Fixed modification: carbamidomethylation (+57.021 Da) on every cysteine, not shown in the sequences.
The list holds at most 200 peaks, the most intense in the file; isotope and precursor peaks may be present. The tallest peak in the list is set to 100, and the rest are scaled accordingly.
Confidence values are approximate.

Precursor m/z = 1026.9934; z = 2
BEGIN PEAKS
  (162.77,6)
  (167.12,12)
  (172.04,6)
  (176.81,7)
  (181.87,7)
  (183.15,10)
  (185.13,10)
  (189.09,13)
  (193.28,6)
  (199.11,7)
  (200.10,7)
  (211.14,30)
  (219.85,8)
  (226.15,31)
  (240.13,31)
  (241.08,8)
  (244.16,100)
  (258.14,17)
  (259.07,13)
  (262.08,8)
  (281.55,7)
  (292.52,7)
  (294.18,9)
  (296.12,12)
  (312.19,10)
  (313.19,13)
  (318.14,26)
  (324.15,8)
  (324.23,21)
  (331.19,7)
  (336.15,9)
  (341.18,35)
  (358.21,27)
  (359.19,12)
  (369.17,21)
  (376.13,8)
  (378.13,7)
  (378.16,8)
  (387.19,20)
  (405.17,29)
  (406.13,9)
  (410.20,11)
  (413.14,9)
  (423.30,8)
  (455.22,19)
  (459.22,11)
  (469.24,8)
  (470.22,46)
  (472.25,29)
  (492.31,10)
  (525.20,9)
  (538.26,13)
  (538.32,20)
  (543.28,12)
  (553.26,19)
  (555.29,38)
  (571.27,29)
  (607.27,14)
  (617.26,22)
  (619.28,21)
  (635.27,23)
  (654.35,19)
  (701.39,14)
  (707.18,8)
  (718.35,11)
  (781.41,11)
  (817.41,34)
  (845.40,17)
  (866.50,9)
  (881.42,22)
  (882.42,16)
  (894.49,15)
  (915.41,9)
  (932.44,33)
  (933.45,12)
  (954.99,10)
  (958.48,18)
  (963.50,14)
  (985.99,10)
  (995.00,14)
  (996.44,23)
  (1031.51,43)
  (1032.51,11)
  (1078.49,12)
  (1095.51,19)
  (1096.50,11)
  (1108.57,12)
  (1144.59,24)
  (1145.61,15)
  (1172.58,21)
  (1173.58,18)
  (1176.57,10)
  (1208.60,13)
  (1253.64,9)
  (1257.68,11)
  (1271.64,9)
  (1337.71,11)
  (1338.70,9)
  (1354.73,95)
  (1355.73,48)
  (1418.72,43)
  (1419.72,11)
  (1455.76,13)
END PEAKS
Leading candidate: KEEM[Oxidation]TPLIVDYVM[Oxidation]NNPK
ID confidence: 99%
PTMs: oxidation on M4 and oxidation on M13
Formula: C89H145N21O30S2
Calculated monoisotopic mass: 2051.9908 Da
Share of listed intensity explained: 72%
Backbone bonds with an ion: 12 of 16
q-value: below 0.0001
From protein: 7-carboxy-7-deazaguanine synthase (queE, A5FMQ1)
Protein positions: 180-196
Neutral mass: 2051.972 Da
Residues whose order the peaks leave open: K1-E2, M4-T5, P6-L7, P16-K17
Assigned peaks: 244.16 (y2) | 358.21 (y3) | 472.25 (y4) | 619.28 (y5) | 718.35 (y6) | 881.42 (y7) | 996.44 (y8) | 1095.51 (y9) | 1208.60 (y10) | 1418.72 (y12) | 258.14 (b2) | 387.19 (b3) | 635.27 (b5) | 845.40 (b7) | 958.48 (b8) | 1172.58 (b10) | 226.15 (y2-H2O) | 341.18 (y3-NH3) | 455.22 (y4-NH3) | 555.29 (y5-CH4SO) | 654.35 (y6-CH4SO) | 817.41 (y7-CH4SO) | 932.44 (y8-CH4SO) | 1031.51 (y9-CH4SO) | 1078.49 (y9-NH3) | 1257.68 (y11-CH4SO) | 1354.73 (y12-CH4SO) | 240.13 (b2-H2O) | 369.17 (b3-H2O) | 470.22 (b4-CH4SO) | 571.27 (b5-CH4SO) | 617.26 (b5-H2O) | 781.41 (b7-CH4SO) | 894.49 (b8-CH4SO) | 1271.64 (b11-CH4SO) | 359.19 (a3) | 607.27 (a5) | 1144.59 (a10) | 995.00 (precursor-CH4SO^2) | 294.18 (int. TPL-H2O) | 312.19 (int. TPL) | 324.23 (int. PLI) | 376.13 (int. M[Oxidation]NN) | 378.13 (int. EM[Oxidation]T) | 378.16 (int. VDY) | 406.13 (int. EEM[Oxidation]) | 423.30 (int. PLIV) | 459.22 (int. M[Oxidation]TPL) | 525.20 (int. DYVM[Oxidation]) | 538.32 (int. PLIVD) | 701.39 (int. PLIVDY) | 882.42 (y7 isotope) | 933.45 (y8-CH4SO isotope) | 1032.51 (y9-CH4SO isotope) | 1096.50 (y9 isotope) | 1173.58 (b10 isotope) | 1355.73 (y12-CH4SO isotope) | 1419.72 (y12 isotope)

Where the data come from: Sample: Flavobacterium johnsoniae UW101. Experimental condition: strain: UW101; material: soluble fraction; extract: SDS-PAGE gel bands, trypsin digest. Proteolysis: trypsin. MS instrument: Orbitrap Fusion Lumos.